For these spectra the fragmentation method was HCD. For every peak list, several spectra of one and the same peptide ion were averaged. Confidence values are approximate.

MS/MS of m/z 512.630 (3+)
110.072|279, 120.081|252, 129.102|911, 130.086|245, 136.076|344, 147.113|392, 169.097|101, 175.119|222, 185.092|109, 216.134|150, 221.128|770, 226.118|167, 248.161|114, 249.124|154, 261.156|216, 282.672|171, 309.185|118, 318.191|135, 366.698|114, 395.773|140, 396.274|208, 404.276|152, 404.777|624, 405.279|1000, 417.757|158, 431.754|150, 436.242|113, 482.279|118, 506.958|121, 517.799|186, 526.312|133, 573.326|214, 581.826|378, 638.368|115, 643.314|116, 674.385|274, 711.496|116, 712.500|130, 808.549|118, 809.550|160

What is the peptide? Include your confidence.
AARHKANLTAQINK (prob. 99%)

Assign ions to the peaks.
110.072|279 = imm(H), 120.081|252 = none, 129.102|911 = y1-H2O, 130.086|245 = y1-NH3, 136.076|344 = none, 147.113|392 = y1, 169.097|101 = none, 175.119|222 = none, 185.092|109 = none, 216.134|150 = none, 221.128|770 = none, 226.118|167 = none, 248.161|114 = none, 249.124|154 = none, 261.156|216 = y2, 282.672|171 = b5^2, 309.185|118 = b6-H2O^2, 318.191|135 = b6^2, 366.698|114 = b7-NH3^2, 395.773|140 = none, 396.274|208 = none, 404.276|152 = none, 404.777|624 = none, 405.279|1000 = none, 417.757|158 = none, 431.754|150 = b8^2, 436.242|113 = b4, 482.279|118 = b9^2, 506.958|121 = p-NH3^3, 517.799|186 = b10^2, 526.312|133 = none, 573.326|214 = none, 581.826|378 = b11^2, 638.368|115 = b12^2, 643.314|116 = none, 674.385|274 = y6, 711.496|116 = none, 712.500|130 = none, 808.549|118 = none, 809.550|160 = none

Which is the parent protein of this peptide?
Small ribosomal subunit protein bS20 (rpsT, P0A7U7), residues 72 to 85.

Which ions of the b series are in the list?
b4, b5, b6, b8, b9, b10, b11 and b12.